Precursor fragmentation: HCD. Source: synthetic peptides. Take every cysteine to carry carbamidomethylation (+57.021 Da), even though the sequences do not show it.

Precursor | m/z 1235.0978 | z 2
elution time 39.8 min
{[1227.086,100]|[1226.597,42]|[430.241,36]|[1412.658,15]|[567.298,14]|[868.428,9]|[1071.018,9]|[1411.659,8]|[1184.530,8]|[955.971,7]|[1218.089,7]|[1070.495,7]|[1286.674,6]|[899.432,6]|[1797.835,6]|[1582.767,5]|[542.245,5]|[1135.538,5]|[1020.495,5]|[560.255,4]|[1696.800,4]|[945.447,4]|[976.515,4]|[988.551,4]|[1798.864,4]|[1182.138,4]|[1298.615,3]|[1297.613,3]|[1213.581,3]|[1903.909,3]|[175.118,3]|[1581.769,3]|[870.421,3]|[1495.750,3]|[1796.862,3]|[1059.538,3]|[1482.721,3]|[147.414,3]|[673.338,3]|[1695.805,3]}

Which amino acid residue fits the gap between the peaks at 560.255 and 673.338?
The residue mass of leucine or isoleucine (L/I) is 113.084, which matches the gap of 113.083.

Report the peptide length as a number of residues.
23 residues.

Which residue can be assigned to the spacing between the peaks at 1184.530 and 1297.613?
Peak-to-peak difference 113.083; matches leucine or isoleucine (L/I), residue mass 113.084.

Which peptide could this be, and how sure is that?
1. SLETEITNGINLNSDTAEHPGTR - 99%

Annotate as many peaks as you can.
175.118  y1
430.241  y4
542.245  b5-H2O
560.255  b5
567.298  y5
673.338  b6
868.428  y8
870.421  b8-H2O
945.447  b9
1020.495  b19(2+)
1070.495  y10
1184.530  y11
1226.597  precursor-NH3(2+)
1297.613  y12
1298.615  y12 isotope
1411.659  y13
1581.769  y15
1582.767  y15 isotope
1695.805  y16
1696.800  y16 isotope
1796.862  y17